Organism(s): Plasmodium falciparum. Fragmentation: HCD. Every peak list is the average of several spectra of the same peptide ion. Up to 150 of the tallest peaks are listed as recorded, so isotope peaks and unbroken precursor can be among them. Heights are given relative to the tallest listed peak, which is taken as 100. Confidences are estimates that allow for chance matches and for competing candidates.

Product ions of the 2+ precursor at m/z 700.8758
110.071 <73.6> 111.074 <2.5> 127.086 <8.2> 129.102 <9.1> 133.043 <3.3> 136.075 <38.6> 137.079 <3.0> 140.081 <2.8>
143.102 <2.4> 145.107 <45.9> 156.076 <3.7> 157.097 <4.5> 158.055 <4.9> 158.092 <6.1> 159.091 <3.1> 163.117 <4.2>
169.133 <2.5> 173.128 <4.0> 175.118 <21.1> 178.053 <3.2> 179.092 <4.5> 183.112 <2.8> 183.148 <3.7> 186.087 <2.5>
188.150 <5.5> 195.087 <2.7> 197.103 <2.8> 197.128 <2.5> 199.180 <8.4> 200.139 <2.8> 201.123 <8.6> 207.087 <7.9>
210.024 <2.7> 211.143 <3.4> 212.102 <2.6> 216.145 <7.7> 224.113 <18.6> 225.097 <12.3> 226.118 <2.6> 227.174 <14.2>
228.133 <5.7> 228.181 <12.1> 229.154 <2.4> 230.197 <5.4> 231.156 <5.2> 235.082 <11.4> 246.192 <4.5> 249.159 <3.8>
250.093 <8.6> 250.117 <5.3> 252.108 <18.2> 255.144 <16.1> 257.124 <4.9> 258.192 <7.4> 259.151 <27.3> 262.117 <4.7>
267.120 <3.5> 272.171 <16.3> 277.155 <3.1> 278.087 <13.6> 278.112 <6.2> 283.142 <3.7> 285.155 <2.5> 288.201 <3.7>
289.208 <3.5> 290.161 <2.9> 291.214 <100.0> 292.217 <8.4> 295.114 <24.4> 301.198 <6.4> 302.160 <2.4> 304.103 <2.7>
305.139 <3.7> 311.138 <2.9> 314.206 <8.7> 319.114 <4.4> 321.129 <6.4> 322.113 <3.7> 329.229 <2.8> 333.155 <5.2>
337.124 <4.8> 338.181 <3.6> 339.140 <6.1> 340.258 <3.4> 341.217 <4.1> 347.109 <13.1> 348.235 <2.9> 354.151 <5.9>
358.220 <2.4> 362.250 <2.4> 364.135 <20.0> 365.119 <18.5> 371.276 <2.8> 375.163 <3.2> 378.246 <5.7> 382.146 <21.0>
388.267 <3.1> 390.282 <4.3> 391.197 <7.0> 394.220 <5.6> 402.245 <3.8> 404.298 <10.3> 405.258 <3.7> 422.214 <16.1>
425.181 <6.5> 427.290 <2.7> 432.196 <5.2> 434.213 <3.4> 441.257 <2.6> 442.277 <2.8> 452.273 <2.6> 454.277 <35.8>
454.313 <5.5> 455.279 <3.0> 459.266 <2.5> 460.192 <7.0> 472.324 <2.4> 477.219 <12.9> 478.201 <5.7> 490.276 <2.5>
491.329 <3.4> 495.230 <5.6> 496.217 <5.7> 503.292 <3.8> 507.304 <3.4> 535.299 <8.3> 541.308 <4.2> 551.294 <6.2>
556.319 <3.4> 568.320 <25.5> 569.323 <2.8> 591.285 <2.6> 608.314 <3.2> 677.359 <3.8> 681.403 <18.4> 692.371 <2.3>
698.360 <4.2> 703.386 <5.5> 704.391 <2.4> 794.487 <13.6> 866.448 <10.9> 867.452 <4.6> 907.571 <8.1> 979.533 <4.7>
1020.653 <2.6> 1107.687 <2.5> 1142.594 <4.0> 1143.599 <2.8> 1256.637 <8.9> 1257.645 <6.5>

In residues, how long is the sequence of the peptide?
10 residues long.

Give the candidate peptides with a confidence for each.
[iTRAQ4plex]-NYIYFNAVPR
Probability correct: 0.99

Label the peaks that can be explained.
* 145.11 = intact tag
* 136.08 = Imm-Y
* 259.15 = b1
* 175.12 = y1
* 272.17 = y2
* 255.14 = y2-17
* 422.21 = b2
* 866.45 = y7
* 535.30 = b3
* 158.09 = y1-17
* 394.22 = a2
* 703.39 = y6
* 231.16 = a1
* 979.53 = y8
* 867.45 = y7 isotope
* 698.36 = b4
* 1142.59 = y9
* 556.32 = y5
* 507.30 = a3
* 137.08 = Imm-Y isotope
* 442.28 = y4
* 1143.60 = y9 isotope
* 704.39 = y6 isotope

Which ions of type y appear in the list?
y1, y2, y4, y5, y6, y7, y8 and y9.

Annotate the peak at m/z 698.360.
What appears at m/z 698.360 is b4, namely the first 4 residues (NYIY), charge 1+.